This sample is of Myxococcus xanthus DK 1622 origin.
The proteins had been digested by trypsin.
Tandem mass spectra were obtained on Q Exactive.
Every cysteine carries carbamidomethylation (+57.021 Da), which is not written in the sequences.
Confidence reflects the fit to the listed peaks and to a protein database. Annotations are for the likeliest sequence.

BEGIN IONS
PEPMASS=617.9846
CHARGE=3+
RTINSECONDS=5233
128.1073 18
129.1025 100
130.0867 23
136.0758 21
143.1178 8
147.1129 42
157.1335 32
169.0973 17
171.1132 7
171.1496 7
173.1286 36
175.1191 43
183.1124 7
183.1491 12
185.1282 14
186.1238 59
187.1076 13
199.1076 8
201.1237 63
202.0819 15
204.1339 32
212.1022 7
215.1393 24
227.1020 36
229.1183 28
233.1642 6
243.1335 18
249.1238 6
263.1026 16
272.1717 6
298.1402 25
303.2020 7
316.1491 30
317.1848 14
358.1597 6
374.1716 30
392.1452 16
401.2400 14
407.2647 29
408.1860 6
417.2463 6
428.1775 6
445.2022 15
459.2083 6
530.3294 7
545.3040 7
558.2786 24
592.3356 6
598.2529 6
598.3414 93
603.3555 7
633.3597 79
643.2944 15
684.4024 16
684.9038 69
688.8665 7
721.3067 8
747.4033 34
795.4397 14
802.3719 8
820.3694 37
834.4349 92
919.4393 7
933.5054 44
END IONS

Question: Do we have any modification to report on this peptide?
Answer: No, there is none to report.

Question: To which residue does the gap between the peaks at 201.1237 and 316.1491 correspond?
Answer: gap=115.0254; residue=aspartate (D); residue mass=115.0269

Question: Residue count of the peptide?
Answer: A total of 16 residues.

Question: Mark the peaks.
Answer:
* 147.1129 = y1 +K
* 407.2647 = y3 +FL
* 204.1339 = y3 2+
* 633.3597 = y5 +PE
* 317.1848 = y5 2+
* 747.4033 = y6 +N
* 834.4349 = y7 +S
* 933.5054 = y8 +V
* 201.1237 = b2 +VT
* 316.1491 = b3 +D
* 558.2786 = b5 +IE
* 820.3694 = b7 +FD
* 919.4393 = b8 +V
* 129.1025 = y1-H2O
* 130.0867 = y1-NH3
* 183.1124 = b2-H2O
* 298.1402 = b3-H2O
* 802.3719 = b7-H2O
* 173.1286 = a2
* 169.0973 = VS-H2O internal
* 187.1076 = VS internal
* 199.1076 = PE-CO internal
* 202.0819 = SN internal
* 212.1022 = NP internal
* 215.1393 = IE-CO internal
* 227.1020 = PE internal
* 229.1183 = DI internal
* 243.1335 = IE internal
* 263.1026 = FD internal
* 358.1597 = DIE internal
* 374.1716 = PEF internal
* 392.1452 = EFD internal
* 428.1775 = SNPE internal
* 459.2083 = TDIE internal

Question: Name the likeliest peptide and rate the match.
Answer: VTDIEFDVVSNPEFLK [99%]

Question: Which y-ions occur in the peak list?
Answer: y1, y3, y5, y6, y7 and y8.

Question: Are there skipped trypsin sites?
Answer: No, none.

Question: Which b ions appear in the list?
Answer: b2, b3, b5, b7 and b8.